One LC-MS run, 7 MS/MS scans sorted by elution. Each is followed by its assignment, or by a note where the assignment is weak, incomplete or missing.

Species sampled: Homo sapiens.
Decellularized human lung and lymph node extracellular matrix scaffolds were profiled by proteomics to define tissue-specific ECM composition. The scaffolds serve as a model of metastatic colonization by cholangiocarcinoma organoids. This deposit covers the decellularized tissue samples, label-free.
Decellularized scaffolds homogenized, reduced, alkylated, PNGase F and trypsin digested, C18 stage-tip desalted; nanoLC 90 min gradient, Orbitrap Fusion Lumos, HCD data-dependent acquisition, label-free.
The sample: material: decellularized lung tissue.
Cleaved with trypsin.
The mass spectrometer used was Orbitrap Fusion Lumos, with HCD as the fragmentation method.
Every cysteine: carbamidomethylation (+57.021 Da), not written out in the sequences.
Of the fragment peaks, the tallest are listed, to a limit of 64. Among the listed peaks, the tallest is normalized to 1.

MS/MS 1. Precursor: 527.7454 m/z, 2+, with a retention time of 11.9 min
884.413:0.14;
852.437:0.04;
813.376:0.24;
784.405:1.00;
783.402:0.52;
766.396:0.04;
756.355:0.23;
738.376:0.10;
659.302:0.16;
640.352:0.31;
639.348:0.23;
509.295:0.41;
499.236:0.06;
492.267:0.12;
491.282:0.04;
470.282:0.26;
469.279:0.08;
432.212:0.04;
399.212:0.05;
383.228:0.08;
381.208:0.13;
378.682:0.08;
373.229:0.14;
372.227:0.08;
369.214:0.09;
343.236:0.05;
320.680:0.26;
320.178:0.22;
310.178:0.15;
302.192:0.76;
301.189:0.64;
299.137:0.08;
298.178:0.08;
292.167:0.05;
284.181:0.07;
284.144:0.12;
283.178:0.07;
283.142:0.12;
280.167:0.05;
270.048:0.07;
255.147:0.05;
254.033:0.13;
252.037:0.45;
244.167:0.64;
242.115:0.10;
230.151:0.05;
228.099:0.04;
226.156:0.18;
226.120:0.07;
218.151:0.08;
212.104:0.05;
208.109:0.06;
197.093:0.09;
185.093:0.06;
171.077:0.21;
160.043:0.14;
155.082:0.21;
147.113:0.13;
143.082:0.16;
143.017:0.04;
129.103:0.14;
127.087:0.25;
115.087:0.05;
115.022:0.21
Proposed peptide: GP[+15.9949]AGPP[+15.9949]GGP[+15.9949]GDK [40%]
Labelled peaks:
* 129.103 = y1-H2O
* 143.082 = a2
* 147.113 = y1
* 171.077 = b2
* 242.115 = b3
* 299.137 = b4
* 378.682 = y8^2
* 432.212 = y4
* 499.236 = y11^2
* 659.302 = y7
* 756.355 = y8
* 813.376 = y9
* 884.413 = y10

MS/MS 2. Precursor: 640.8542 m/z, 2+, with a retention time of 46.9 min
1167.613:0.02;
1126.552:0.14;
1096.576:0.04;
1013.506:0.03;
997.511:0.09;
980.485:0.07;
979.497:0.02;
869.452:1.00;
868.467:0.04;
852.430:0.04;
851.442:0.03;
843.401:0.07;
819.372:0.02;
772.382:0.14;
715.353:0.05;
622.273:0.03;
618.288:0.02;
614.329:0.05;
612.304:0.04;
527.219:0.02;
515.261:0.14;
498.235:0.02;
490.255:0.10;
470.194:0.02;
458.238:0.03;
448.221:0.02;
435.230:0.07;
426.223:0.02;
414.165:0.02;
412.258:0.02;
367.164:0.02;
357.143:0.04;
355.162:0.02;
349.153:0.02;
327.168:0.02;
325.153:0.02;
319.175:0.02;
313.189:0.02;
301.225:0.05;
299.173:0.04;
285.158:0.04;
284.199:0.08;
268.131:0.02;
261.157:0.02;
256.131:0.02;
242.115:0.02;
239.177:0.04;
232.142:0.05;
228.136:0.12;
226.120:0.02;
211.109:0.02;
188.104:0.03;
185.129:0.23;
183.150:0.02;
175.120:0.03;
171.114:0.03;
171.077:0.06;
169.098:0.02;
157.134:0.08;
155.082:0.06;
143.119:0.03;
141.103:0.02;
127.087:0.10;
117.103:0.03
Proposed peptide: IAVQPGTVGPQ[+0.9840]GR [98%]
Modifications: deamidation on Q11 | Calculated monoisotopic mass: 1279.6884 Da | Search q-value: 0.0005 | Protein: Collagen alpha-2(IV) chain (COL4A2, P08572)
Labelled peaks:
* 127.087 = int(PG-CO)
* 143.119 = int(AV-CO)
* 155.082 = int(PG)
* 157.134 = a2
* 171.114 = int(AV)
* 175.120 = y1
* 185.129 = b2
* 226.120 = int(QP)
* 228.136 = int(VQ)
* 232.142 = y2
* 256.131 = int(PGT)
* 284.199 = b3
* 299.173 = int(AVQ)
* 412.258 = b4
* 426.223 = y9-H2O^2
* 435.230 = y9^2
* 458.238 = y4
* 490.255 = y10-H2O^2
* 498.235 = y5-NH3
* 515.261 = y5
* 614.329 = y6
* 851.442 = y9-H2O
* 852.430 = y9-NH3
* 869.452 = y9
* 979.497 = y10-H2O
* 980.485 = y10-NH3
* 997.511 = y10
* 1096.576 = y11
* 1167.613 = y12

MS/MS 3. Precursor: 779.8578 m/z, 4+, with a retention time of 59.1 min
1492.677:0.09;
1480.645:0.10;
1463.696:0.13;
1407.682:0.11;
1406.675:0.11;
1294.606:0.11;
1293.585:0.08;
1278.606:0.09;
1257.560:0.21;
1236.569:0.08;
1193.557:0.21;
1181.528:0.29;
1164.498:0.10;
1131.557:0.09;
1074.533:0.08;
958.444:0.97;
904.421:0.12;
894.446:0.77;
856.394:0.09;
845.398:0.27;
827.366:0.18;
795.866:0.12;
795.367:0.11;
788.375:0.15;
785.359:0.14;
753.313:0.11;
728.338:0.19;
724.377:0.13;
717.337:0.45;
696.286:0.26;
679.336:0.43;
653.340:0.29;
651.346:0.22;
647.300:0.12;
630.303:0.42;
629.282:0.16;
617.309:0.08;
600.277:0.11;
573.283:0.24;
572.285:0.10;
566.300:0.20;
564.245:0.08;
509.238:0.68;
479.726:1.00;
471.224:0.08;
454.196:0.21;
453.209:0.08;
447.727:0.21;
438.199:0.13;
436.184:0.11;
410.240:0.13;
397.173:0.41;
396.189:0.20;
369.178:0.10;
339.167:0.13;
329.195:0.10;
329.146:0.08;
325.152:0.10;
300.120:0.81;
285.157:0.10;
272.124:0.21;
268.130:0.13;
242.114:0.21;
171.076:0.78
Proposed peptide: GLP[+15.9949]GP[+15.9949]PGAP[+15.9949]GPQGFQGPP[+15.9949]GEP[+15.9949]GEP[+15.9949]GASGPM[+15.9949]GPR [35%]
Labelled peaks:
* 242.114 = int(GAP[+15.9949])
* 268.130 = int(GP[+15.9949]P)
* 300.120 = int(P[+15.9949]GE)
* 325.152 = int(GP[+15.9949]PG)
* 329.146 = int(P[+15.9949]GAS)
* 329.195 = y3
* 339.167 = int(P[+15.9949]PGA)
* 396.189 = int(P[+15.9949]GPQ)
* 397.173 = int(PP[+15.9949]GE)
* 438.199 = int(P[+15.9949]GP[+15.9949]PG)
* 447.727 = y10-CH4SO^2
* 453.209 = int(P[+15.9949]GPQG)
* 479.726 = y10^2
* 509.238 = int(P[+15.9949]GP[+15.9949]PGA)
* 564.245 = y12-NH3^2
* 573.283 = y5
* 600.277 = int(P[+15.9949]GPQGF)
* 629.282 = y13^2
* 630.303 = y6
* 653.340 = y7-CH4SO
* 717.337 = y7
* 724.377 = y8-CH4SO
* 788.375 = y8
* 795.367 = y17-CH4SO^2
* 795.866 = y17-CH4SO^2 13C
* 827.366 = y17^2
* 845.398 = y9
* 894.446 = y10-CH4SO
* 958.444 = y10
* 1074.533 = b12
* 1131.557 = b13
* 1193.557 = y13-CH4SO
* 1257.560 = y13
* 1278.606 = b14
* 1406.675 = b15
* 1407.682 = b15 13C
* 1463.696 = b16
* 1492.677 = y16-CH4SO

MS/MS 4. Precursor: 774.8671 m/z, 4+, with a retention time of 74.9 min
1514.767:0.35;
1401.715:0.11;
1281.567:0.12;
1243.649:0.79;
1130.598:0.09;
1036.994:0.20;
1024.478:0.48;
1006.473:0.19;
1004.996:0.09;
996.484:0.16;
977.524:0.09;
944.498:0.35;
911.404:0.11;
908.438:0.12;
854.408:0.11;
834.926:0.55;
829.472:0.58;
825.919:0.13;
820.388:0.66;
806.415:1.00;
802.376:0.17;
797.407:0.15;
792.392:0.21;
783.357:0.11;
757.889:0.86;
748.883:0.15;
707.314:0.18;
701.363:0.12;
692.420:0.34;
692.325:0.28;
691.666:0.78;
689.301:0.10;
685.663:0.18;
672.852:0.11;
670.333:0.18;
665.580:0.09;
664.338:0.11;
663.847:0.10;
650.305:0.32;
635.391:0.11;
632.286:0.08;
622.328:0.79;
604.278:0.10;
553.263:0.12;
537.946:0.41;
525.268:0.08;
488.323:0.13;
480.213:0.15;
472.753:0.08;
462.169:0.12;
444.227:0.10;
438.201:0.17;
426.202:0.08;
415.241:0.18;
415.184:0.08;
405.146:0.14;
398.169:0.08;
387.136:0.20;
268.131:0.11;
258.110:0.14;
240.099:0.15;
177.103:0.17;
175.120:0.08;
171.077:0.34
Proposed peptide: GFP[+15.9949]GPP[+15.9949]GPDGLP[+15.9949]GSM[+15.9949]GPP[+15.9949]GTP[+15.9949]SVDHGFLVTR [55%]
Labelled peaks:
* 171.077 = int(P[+15.9949]G)
* 175.120 = y1
* 177.103 = a2
* 240.099 = int(P[+15.9949]GS-H2O)
* 258.110 = int(P[+15.9949]GS)
* 268.131 = int(P[+15.9949]GP)
* 405.146 = int(P[+15.9949]GSM[+15.9949])
* 415.184 = int(P[+15.9949]SVD)
* 415.241 = y7^2
* 438.201 = int(P[+15.9949]GPP[+15.9949]G)
* 462.169 = int(P[+15.9949]GSM[+15.9949]G)
* 472.753 = y8^2
* 480.213 = int(PP[+15.9949]GPD)
* 488.323 = y4
* 537.946 = y15^3
* 553.263 = int(P[+15.9949]GPDGL)
* 622.328 = y11^2
* 635.391 = y5
* 663.847 = y12-H2O^2
* 664.338 = y12-NH3^2
* 672.852 = y12^2
* 691.666 = y20^3
* 701.363 = y13^2
* 748.883 = y14-H2O^2
* 757.889 = y14^2
* 797.407 = y15-H2O^2
* 806.415 = y15^2
* 825.919 = y16-H2O^2
* 829.472 = y7
* 834.926 = y16^2
* 908.438 = y17^2
* 944.498 = y8
* 996.484 = a11
* 1004.996 = y20-CH4SO^2
* 1006.473 = b11-H2O
* 1024.478 = b11
* 1036.994 = y20^2
* 1130.598 = y10
* 1243.649 = y11
* 1401.715 = y13
* 1514.767 = y14

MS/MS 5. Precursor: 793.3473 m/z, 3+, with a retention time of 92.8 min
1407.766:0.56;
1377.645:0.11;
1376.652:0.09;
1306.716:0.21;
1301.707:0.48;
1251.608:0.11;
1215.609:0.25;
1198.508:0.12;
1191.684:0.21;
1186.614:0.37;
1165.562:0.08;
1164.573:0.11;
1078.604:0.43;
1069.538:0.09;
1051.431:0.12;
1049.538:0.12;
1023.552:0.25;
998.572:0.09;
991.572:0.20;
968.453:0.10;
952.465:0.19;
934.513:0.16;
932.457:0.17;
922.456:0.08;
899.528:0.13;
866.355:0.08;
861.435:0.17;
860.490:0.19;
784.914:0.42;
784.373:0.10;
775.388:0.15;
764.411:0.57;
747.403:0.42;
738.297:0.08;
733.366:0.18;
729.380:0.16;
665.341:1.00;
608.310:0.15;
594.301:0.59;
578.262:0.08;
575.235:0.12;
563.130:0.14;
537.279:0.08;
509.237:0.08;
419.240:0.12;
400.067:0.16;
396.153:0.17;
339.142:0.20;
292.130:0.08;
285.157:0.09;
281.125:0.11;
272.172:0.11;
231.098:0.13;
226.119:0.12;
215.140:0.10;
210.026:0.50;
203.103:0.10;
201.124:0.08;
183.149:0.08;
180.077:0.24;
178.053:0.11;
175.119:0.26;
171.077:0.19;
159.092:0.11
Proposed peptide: AGMEWYQTCSN[+0.9840]N[+0.9840]GLVAGFQSR [99%]
Modifications: deamidation on N11 and deamidation on N12 | Calculated monoisotopic mass: 2377.0103 Da | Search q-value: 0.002 | Protein: Dermatopontin (DPT, Q07507)
Labelled peaks:
* 159.092 = imm. W
* 175.119 = y1
* 537.279 = y4
* 575.235 = b5
* 594.301 = y5
* 665.341 = y6
* 738.297 = b6
* 764.411 = y7
* 866.355 = b7
* 934.513 = y9
* 1049.538 = y10
* 1164.573 = y11
* 1251.608 = y12

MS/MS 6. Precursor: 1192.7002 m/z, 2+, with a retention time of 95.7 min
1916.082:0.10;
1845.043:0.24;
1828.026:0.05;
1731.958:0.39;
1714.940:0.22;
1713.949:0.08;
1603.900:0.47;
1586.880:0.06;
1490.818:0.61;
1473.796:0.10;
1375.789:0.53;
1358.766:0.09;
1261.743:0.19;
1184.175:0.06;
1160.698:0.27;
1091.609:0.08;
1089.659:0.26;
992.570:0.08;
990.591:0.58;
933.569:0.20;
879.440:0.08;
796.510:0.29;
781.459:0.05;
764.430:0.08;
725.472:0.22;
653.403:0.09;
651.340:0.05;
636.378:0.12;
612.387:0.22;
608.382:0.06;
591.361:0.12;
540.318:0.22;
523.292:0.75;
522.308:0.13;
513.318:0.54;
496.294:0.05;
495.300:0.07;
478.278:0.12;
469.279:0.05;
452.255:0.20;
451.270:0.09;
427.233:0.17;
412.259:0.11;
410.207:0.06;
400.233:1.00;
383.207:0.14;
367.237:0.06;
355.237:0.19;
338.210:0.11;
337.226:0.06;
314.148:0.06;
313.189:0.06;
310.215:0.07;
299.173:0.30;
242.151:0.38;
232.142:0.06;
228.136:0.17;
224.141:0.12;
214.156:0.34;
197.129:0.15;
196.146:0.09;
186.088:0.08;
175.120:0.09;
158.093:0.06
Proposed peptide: QLINALQIN[+0.9840]NTAVGHALVLPAGR [90%]
Modifications: deamidation on N9 | Calculated monoisotopic mass: 2383.3336 Da | Protein: Collagen alpha-3(VI) chain (COL6A3, P12111)
Labelled peaks:
* 158.093 = y1-NH3
* 175.120 = y1
* 186.088 = int(NA)
* 214.156 = a2
* 224.141 = b2-H2O
* 228.136 = int(IN)
* 232.142 = y2
* 242.151 = b2
* 299.173 = int(INA)
* 310.215 = int(VLP)
* 313.189 = int(ALQ)
* 337.226 = b3-H2O
* 338.210 = b3-NH3
* 355.237 = b3
* 383.207 = y4-NH3
* 400.233 = y4
* 412.259 = int(LINA)
* 427.233 = int(NALQ)
* 451.270 = b4-H2O
* 452.255 = b4-NH3
* 469.279 = b4
* 496.294 = y5-NH3
* 513.318 = y5
* 522.308 = b5-H2O
* 523.292 = b5-NH3
* 540.318 = b5
* 612.387 = y6
* 636.378 = b6-NH3
* 653.403 = b6
* 725.472 = y7
* 764.430 = b7-NH3
* 781.459 = b7
* 796.510 = y8
* 933.569 = y9
* 990.591 = y10
* 1089.659 = y11
* 1160.698 = y12
* 1184.175 = precursor-NH3^2
* 1261.743 = y13
* 1358.766 = y14-NH3
* 1375.789 = y14
* 1473.796 = y15-NH3
* 1490.818 = y15
* 1586.880 = y16-NH3
* 1603.900 = y16
* 1713.949 = y17-H2O
* 1714.940 = y17-NH3
* 1731.958 = y17
* 1828.026 = y18-NH3
* 1845.043 = y18
* 1916.082 = y19

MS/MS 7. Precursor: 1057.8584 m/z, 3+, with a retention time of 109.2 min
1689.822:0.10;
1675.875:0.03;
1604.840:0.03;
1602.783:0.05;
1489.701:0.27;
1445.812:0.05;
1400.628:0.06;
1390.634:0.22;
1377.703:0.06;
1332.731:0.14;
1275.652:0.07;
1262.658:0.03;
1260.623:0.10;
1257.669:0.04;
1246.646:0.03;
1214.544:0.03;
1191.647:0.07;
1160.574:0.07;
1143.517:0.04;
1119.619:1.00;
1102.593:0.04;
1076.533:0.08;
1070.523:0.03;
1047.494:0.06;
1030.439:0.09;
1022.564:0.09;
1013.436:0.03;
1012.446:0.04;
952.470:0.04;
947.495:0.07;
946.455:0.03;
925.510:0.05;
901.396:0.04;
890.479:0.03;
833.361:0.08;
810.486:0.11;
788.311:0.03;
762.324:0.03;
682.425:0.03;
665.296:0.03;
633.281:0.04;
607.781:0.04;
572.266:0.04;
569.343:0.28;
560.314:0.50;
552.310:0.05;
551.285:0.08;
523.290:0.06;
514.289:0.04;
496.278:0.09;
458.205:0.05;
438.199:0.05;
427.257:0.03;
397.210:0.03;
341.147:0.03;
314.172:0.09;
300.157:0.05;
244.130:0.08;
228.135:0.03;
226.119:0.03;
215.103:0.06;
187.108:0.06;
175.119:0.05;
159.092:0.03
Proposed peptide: SVEQDNDLELADAYYLGGVPPDQLPPSLR [99%]
Modifications: none | Calculated monoisotopic mass: 3170.5408 Da | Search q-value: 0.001 | Protein: Laminin subunit alpha-5 (LAMA5, O15230)
Labelled peaks:
* 175.119 = y1
* 187.108 = b2
* 228.135 = y4-NH3^2
* 300.157 = int(LAD)
* 314.172 = int(ELA)
* 341.147 = int(PDQ)
* 427.257 = int(LELA)
* 438.199 = int(PPDQ)
* 551.285 = int(PPDQL)
* 552.310 = y5-NH3
* 560.314 = y10^2
* 569.343 = y5
* 682.425 = y6
* 788.311 = b7
* 810.486 = y7
* 901.396 = b8
* 925.510 = y8
* 1022.564 = y9
* 1030.439 = b9
* 1102.593 = y10-NH3
* 1119.619 = y10
* 1143.517 = b10
* 1214.544 = b11
* 1332.731 = y13
* 1400.628 = b13
* 1445.812 = y14